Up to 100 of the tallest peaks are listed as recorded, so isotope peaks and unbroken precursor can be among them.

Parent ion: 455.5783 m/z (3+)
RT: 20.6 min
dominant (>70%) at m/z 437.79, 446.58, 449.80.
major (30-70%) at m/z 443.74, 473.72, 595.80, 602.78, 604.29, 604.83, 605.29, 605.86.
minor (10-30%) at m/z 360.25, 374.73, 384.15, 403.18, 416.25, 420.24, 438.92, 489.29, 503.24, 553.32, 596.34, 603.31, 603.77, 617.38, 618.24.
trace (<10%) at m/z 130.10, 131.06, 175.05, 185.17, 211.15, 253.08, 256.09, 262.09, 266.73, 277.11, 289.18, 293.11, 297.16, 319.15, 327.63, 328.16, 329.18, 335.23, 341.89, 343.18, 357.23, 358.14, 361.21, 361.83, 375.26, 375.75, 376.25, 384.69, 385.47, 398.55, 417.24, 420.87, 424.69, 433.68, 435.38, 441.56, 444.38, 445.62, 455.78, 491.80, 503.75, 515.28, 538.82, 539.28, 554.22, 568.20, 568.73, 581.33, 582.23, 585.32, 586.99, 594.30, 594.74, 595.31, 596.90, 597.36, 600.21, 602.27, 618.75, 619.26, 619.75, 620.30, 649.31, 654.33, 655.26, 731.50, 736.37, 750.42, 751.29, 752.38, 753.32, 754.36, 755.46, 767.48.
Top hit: (+304.21)-ARSEQEANR [99%]
Formula: C48[13C]7H94N18[15N]2O20
Monoisotopic mass: 1363.7129 Da
Precursor mass error: +0.1 ppm
Explained intensity: 20%
Protein: Uncharacterized protein (KY5_6025c, A0A291QHX2)
Measured neutral mass: 1363.713 Da
Assignments:
* 175.05 = y1
* 289.18 = y2
* 360.25 = y3
* 361.21 = y3 M+1
* 374.73 = b4²⁺
* 449.80 = parent-H2O³⁺
* 489.29 = y4
* 503.24 = b6²⁺
* 538.82 = b7²⁺
* 595.80 = b8²⁺
* 617.38 = y5
* 618.24 = y5 M+1

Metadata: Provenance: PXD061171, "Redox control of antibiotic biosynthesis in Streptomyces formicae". The sample derives from Streptomyces formicae. Experimental condition: material: whole-cell biomass; medium: SFM agar; time: 5 days growth. Proteins were cut into peptides with trypsin. Instrument: Orbitrap Eclipse; fragmentation: CID. Fragments were measured at unit resolution, so match them within 0.5 m/z.